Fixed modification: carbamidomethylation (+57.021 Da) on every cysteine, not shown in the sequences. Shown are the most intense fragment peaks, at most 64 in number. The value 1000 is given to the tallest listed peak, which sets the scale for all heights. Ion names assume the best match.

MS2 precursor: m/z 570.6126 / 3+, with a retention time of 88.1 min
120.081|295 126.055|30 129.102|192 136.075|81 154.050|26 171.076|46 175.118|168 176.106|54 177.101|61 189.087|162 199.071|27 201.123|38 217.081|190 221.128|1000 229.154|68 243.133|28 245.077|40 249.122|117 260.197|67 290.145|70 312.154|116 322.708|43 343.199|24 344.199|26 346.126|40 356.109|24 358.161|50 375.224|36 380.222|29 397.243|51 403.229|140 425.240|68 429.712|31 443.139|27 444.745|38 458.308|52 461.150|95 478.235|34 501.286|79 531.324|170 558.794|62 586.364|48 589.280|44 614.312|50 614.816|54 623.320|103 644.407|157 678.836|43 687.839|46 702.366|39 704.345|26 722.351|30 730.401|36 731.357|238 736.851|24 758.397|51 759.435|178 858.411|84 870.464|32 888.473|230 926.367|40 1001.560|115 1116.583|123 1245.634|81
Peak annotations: y1 = 175.118 | y2 = 290.145 | y3 = 403.229 | y4 = 531.324 | y5 = 644.407 | y5^2 = 322.708 | y6 = 759.435 | y6^2 = 380.222 | y7 = 888.473 | y7^2 = 444.745 | y8 = 1001.560 | y8^2 = 501.286 | y9 = 1116.583 | y9^2 = 558.794 | y10 = 1245.634 | y10^2 = 623.320 | y11^2 = 687.839 | y12^2 = 731.357 | b2 = 249.122 | y7-H2O = 870.464 | y10-H2O^2 = 614.312 | y11-H2O^2 = 678.836 | y12-H2O^2 = 722.351 | a2 = 221.128 | SE-CO internal = 189.087 | SE-H2O internal = 199.071 | SE internal = 217.081 | LE internal = 243.133 | ED internal = 245.077 | SEE internal = 346.126 | EDL internal = 358.161 | SEED internal = 461.150 | imm F = 120.081 | y10-H2O^2 M+1 = 614.816
Matches:
1) TFSEEDLEDIKIDR [99%]
PTMs: none; Molecular formula: C73H116N18O29; Matched intensity: 74%; Bond coverage: 12 of 13; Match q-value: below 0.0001; Protein: DinB-like domain-containing protein (BATR1942_00360, A0ABN3Z8P8); Position in protein: 100-113; Species: Bacillus atrophaeus; Order taken from the database: T1-F2

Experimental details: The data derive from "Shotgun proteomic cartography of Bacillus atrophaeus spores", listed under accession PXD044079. Sample species: Bacillus atrophaeus ATCC 9372. The digest was prepared with trypsin. The instrument was Q Exactive HF.